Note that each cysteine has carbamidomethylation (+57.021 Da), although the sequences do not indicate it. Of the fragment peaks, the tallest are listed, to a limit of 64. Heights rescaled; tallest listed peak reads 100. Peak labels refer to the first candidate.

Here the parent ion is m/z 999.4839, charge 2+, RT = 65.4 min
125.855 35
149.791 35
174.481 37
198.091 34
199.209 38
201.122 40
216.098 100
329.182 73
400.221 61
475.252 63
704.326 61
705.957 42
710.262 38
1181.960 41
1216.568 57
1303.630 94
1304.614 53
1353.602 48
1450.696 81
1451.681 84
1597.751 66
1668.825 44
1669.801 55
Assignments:
475.25,y5
704.33,y7 +ND
1216.57,y12
1303.63,y13 +S
1450.70,y14 +F
1597.75,y15 +F
216.10,b2 +NT
329.18,b3 +L
400.22,b4 +A
198.09,b2-H2O
Interpretation: NTLAFFSGNEVINDGPSSK selected as M+1
Match confidence: 0.90
Mods: none; Theoretical neutral mass: 1995.9538 Da; Protein match: 1,3-beta-glucanosyltransferase (AO090701000389, Q2U8L0); Taxon: Aspergillus oryzae; Precursor neutral mass: 1996.953 Da (M+1 peak); Residues the ladder does not order: N1-T2, G8-I12, N13-D14, G15-K19

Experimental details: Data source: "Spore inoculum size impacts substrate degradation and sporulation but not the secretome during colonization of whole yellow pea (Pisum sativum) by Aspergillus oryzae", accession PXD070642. The study covers Lathyrus oleraceus and Aspergillus oryzae RIB40. The study asks how spore inoculum size affects solid-state fermentation of whole yellow pea by Aspergillus oryzae, grown for 7 days. Aqueous extracts of colonized peas from different inoculum sizes were compared by secretome proteomics, alongside enzyme assays, colonization, biomass loss and sporulation. Conditions of this sample: material: aqueous extract of colonized pea; time: 7 days; medium: whole yellow pea (solid-state fermentation). The proteins underwent trypsin digestion. Instrument: Orbitrap Exploris 480.